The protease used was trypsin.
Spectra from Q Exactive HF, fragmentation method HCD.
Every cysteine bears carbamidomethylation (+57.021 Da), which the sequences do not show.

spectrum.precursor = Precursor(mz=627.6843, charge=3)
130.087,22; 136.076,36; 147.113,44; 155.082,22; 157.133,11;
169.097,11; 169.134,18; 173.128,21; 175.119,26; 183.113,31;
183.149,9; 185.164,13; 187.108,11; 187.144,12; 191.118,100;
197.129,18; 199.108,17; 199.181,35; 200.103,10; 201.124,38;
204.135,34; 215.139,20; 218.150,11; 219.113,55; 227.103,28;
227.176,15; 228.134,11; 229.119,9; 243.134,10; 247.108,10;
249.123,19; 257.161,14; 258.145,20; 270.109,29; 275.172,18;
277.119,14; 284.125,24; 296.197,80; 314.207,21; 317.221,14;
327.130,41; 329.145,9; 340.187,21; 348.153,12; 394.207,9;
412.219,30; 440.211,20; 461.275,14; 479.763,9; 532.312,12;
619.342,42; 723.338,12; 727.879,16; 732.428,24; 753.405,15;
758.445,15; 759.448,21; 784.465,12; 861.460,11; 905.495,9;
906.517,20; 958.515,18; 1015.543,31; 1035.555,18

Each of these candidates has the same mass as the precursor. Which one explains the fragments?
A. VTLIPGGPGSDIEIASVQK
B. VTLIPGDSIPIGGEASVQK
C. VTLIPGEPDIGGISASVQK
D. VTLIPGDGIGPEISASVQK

D

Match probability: 99%
Identified fragments: 147.113 (y1), 275.172 (y2), 461.275 (y4), 532.312 (y5), 619.342 (y6), 732.428 (y7), 861.460 (y8), 958.515 (y9), 479.763 (y9++), 1015.543 (y10), 727.879 (y15++), 201.124 (b2), 314.207 (b3), 753.405 (b8), 130.087 (y1-NH3), 257.161 (y2-H2O), 258.145 (y2-NH3), 183.113 (b2-H2O), 296.197 (b3-H2O), 173.128 (a2), 228.134 (internal GIG), 270.109 (internal PGD), 284.125 (internal GPE), 327.130 (internal PGDG), 340.187 (internal PEI), 440.211 (internal PGDGI)